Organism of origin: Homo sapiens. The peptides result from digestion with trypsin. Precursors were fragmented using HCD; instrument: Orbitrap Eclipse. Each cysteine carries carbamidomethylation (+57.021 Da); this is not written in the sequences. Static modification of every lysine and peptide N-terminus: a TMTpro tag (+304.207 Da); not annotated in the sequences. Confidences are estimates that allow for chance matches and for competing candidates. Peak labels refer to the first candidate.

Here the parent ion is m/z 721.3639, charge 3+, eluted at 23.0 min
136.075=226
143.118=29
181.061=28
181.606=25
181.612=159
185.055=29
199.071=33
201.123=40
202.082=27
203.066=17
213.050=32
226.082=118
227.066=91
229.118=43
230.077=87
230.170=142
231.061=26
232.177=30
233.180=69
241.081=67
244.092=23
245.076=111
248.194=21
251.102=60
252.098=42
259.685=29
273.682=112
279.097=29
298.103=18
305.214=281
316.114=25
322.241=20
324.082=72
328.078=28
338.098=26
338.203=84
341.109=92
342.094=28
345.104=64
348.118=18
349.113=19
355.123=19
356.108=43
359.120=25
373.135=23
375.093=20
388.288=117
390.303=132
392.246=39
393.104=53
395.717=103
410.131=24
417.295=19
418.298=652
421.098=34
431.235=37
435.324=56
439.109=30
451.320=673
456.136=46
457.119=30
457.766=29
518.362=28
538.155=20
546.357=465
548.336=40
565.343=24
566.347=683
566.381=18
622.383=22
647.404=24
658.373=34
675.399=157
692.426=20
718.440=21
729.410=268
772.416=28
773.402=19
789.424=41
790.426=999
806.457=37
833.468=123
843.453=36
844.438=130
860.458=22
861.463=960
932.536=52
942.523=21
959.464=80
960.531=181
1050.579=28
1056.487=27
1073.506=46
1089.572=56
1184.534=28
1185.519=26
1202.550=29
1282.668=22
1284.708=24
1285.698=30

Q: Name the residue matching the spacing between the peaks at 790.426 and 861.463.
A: Observed difference: 71.037. Matching residue: alanine (A). Residue mass: 71.037.

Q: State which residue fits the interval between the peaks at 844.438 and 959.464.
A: It works out to 115.026, which fits aspartate (D) (residue mass 115.027).

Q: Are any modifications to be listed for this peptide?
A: No modifications to list.

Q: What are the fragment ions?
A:
451.320: y(1) +K
566.347: y(2) +D
729.410: y(3) +Y
844.438: y(4) +D
959.464: y(5) +D
1073.506: y(6) +N
1202.550: y(7) +E
418.298: b(1) +L
546.357: b(2) +Q
675.399: b(3) +E
790.426: b(4) +D
861.463: b(5) +A
960.531: b(6) +V
1089.572: b(7) +E
548.336: y(2)-H2O
1056.487: y(6)-NH3
1184.534: y(7)-H2O
1185.519: y(7)-NH3
658.373: b(3)-NH3
772.416: b(4)-H2O
773.402: b(4)-NH3
843.453: b(5)-H2O
942.523: b(6)-H2O
390.303: a(1)
518.362: a(2)
647.404: a(3)
833.468: a(5)
932.536: a(6)
201.123: VE-CO internal
202.082: ND-CO internal
203.066: DD-CO internal
226.082: EN-H2O internal
227.066: ED-H2O internal
229.118: VE internal
230.077: ND internal
231.061: DD internal
244.092: EN internal
245.076: ED internal
251.102: DY-CO internal
279.097: DY internal
298.103: EDA-H2O internal
316.114: EDA internal
341.109: END-H2O internal
345.104: NDD internal
355.123: QED-H2O internal
359.120: END internal
373.135: QED internal
136.075: immonium Y
305.214: cleaved tag

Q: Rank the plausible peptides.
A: LQEDAVENDDYDK
Est. probability: 99%
Close rivals: none

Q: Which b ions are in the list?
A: b1, b2, b3, b4, b5, b6 and b7.